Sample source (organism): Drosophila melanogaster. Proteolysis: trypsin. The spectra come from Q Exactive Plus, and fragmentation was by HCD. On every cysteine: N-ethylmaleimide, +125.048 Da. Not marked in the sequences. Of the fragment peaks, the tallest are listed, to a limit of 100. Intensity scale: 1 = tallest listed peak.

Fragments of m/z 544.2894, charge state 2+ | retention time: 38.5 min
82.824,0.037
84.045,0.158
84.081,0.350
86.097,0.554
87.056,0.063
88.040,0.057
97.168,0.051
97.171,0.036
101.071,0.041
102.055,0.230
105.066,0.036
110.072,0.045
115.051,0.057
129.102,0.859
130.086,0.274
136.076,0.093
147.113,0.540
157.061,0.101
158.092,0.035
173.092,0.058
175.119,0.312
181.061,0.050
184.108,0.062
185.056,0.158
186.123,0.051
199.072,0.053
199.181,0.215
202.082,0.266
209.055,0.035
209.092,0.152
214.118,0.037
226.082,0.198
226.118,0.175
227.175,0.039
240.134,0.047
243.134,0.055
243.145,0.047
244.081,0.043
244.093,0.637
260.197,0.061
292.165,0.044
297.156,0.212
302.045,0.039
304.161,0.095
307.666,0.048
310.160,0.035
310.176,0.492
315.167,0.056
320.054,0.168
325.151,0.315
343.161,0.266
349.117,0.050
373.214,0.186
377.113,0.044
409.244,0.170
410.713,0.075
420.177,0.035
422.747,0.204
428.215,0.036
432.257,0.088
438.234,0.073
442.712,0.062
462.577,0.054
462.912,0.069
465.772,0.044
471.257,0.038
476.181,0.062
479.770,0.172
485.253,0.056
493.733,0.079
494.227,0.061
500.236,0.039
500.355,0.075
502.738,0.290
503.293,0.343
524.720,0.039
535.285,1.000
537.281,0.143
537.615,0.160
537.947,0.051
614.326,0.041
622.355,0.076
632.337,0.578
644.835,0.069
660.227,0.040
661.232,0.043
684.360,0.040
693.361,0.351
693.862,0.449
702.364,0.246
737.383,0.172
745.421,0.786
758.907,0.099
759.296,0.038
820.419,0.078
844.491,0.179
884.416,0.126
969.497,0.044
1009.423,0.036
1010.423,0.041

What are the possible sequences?
1. ENVLEAKER	99%

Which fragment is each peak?
84.045 immonium E-H2O | 84.081 immonium K-NH3 | 86.097 immonium L/I | 87.056 immonium N | 102.055 a1 | 158.092 y1-NH3 | 175.119 y1 | 186.123 int(NV-CO) | 214.118 int(NV) | 226.082 b2-H2O | 243.134 int(LE) | 243.145 y4-H2O++ | 244.093 b2 | 304.161 y2 | 307.666 y5-H2O++ | 315.167 a3 | 325.151 b3-H2O | 343.161 b3 | 373.214 y6++ | 422.747 y7++ | 432.257 y3 | 438.234 b4-H2O | 471.257 y8-NH3++ | 479.770 y8++ | 503.293 y4 | 535.285 precursor-H2O++ | 614.326 y5-H2O | 632.337 y5 | 745.421 y6 | 844.491 y7
Likely interfering peptide: SNM(ox)DNVVYK, 2+, precursor 543.25. Ions: 147.113 y1 | 202.082 b2 | 310.176 y2 | 349.117 b3 | 409.244 y3 | 622.355 y5 | 737.383 y6 | 884.416 y7